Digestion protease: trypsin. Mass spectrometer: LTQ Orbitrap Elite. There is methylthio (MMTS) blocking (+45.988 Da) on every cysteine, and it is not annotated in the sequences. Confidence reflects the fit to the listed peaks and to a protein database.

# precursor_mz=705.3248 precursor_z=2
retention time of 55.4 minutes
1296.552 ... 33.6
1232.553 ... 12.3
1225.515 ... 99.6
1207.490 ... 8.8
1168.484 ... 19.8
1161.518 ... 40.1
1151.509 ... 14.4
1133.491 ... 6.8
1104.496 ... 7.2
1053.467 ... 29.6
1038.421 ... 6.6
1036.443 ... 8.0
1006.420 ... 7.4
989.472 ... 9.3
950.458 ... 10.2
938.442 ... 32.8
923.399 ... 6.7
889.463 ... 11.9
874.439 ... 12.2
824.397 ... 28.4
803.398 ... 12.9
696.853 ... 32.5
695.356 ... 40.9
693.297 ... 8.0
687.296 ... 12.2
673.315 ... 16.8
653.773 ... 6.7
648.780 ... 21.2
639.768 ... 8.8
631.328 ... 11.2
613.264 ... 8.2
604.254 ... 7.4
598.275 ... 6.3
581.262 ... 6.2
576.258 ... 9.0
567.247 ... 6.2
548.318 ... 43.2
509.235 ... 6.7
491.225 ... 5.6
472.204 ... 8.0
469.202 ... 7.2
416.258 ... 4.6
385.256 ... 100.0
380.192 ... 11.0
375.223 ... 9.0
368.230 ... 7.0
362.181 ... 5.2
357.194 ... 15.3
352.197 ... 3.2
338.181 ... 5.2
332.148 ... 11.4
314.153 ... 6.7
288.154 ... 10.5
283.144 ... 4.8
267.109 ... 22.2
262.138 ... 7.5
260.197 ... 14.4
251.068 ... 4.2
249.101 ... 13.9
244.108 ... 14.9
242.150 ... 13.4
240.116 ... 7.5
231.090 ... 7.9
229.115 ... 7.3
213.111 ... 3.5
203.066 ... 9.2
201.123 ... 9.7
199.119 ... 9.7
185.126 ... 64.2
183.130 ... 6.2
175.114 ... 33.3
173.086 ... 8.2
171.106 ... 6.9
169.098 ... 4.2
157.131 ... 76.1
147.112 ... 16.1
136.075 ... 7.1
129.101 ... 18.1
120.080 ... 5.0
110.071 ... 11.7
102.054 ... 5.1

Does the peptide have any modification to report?
Yes - oxidation on M8.

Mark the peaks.
385.26	y3
548.32	y4
695.36	y5
824.40	y6
938.44	y7
1053.47	y8
1168.48	y9
1225.52	y10
613.26	y10++
1296.55	y11
648.78	y11++
185.13	b2
242.15	b3
472.20	b5
368.23	y3-NH3
874.44	y7-CH4SO
989.47	y8-CH4SO
1036.44	y8-NH3
1104.50	y9-CH4SO
1161.52	y10-CH4SO
581.26	y10-CH4SO++
604.25	y10-H2O++
1232.55	y11-CH4SO
639.77	y11-H2O++
157.13	a2
102.05	immonium E
136.08	immonium Y

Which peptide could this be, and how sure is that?
LAGDDNEM[Oxidation]YPIR (0.99)

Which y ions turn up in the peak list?
y3, y4, y5, y6, y7, y8, y9, y10 and y11.

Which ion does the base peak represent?
m/z 385.256, ion y3, the last 3 residues (PIR), charge 1+.

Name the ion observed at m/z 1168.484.
Ion y9 is the peak at m/z 1168.484: the last 9 residues (DDNEMYPIR), charge 1+.

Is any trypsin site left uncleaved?
None.